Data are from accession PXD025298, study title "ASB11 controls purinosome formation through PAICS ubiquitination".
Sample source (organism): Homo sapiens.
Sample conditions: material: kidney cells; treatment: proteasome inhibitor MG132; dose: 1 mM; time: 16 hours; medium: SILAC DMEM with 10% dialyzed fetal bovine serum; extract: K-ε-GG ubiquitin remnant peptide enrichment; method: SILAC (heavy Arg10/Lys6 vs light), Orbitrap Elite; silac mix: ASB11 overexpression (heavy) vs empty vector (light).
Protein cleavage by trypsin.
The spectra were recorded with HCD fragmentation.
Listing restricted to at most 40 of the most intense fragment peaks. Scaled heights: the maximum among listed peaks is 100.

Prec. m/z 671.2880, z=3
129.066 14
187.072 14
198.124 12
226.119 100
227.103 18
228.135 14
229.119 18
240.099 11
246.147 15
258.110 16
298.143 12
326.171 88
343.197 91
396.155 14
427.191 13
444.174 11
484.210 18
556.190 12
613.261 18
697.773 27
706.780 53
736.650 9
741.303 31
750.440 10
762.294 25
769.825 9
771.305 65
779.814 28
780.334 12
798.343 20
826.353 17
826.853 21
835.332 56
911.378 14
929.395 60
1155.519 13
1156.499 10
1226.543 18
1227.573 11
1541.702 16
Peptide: EEHC[Carbamidomethyl]K[GG]MPEAGEEQPQV [99%]
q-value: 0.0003
Protein: X antigen family member 1 (XAGE1A, Q9HD64)
Location: 66-81
Species: Homo sapiens
Observed mass: 2010.842 Da
Fragment matches: 129.07: internal-AG | 187.07: internal-GE | 198.12: internal-QP-CO | 226.12: internal-QP | 227.10: internal-PE | 228.14: y2-H2O | 229.12: y2-NH3 | 240.10: internal-EQ-H2O | 246.15: y2 | 258.11: internal-EQ | 298.14: internal-PEA | 326.17: y3-NH3 | 343.20: y3 | 396.16: b3 | 444.17: internal-GEEQ | 484.21: internal-EEQP | 556.19: b4 | 697.77: b11-H2O(2+) | 706.78: b11(2+) | 762.29: b12-H2O(2+) | 771.31: b12(2+) | 780.33: b5-H2O | 798.34: b5 | 826.35: b13-H2O(2+) | 826.85: b13-NH3(2+) | 835.33: b13(2+) | 911.38: b6-H2O | 929.40: b6 | 1226.54: b9